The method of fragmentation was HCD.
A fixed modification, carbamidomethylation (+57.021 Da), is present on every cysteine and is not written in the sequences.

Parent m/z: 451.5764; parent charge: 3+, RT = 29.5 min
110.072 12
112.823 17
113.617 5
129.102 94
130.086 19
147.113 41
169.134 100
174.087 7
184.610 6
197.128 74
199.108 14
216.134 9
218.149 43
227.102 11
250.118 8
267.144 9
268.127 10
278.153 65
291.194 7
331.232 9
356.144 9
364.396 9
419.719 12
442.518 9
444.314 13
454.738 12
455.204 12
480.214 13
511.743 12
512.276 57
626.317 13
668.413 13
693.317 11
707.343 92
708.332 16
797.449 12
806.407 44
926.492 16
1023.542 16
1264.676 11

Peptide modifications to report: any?
No modifications to list.

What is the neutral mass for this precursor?
1351.707 Da [(m/z − 1.00728) × 3].

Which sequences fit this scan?
NSKPEESHLLAK (secure, 99%)

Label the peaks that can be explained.
- 110.072: immonium H
- 129.102: y1-H2O
- 130.086: y1-NH3
- 147.113: y1
- 174.087: a2
- 218.149: y2
- 291.194: y5^2+
- 331.232: y3
- 356.144: PEE internal
- 444.314: y4
- 454.738: y8-H2O^2+
- 455.204: b8^2+
- 511.743: b9^2+
- 512.276: y9^2+
- 668.413: y6
- 693.317: PEESHL internal
- 797.449: y7
- 926.492: y8
- 1023.542: y9